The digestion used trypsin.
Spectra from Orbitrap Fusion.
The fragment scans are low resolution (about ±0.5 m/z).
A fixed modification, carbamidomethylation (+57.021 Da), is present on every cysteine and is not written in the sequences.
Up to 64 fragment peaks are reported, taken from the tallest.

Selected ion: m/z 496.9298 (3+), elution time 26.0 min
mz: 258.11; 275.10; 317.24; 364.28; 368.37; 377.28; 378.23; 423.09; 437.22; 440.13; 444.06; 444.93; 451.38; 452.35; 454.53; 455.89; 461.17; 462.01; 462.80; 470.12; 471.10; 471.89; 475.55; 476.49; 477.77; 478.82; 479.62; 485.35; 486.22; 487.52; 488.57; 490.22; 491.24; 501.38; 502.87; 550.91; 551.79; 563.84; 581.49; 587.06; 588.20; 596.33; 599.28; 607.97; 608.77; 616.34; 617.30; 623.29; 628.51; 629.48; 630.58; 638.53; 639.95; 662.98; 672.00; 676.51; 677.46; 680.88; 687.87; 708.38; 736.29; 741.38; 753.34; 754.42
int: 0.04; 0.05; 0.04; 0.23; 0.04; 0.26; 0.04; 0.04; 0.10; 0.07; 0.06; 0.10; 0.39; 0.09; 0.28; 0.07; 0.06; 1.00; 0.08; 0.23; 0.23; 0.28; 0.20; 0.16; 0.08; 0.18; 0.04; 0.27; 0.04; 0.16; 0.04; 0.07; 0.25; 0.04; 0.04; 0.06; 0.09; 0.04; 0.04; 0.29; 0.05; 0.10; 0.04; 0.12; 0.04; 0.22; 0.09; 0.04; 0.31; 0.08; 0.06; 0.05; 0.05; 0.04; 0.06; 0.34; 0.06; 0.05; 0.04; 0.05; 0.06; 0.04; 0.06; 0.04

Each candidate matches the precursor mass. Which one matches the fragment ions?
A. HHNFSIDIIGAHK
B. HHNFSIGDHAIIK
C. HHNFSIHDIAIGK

The answer is C. b and y ions with a match: 12 for A, 14 for B and 16 for C.

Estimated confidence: 0.99
Peak assignments: 275.10 -> b2, 317.24 -> y3, 377.28 -> y7²⁺, 437.22 -> b7²⁺, 451.38 -> y12³⁺, 491.24 -> parent-H2O³⁺, 501.38 -> y5, 587.06 -> b10²⁺, 607.97 -> y11²⁺, 616.34 -> y6, 617.30 -> y6 13C, 623.29 -> b5, 676.51 -> y12²⁺, 736.29 -> b6, 753.34 -> y7, 754.42 -> y7 13C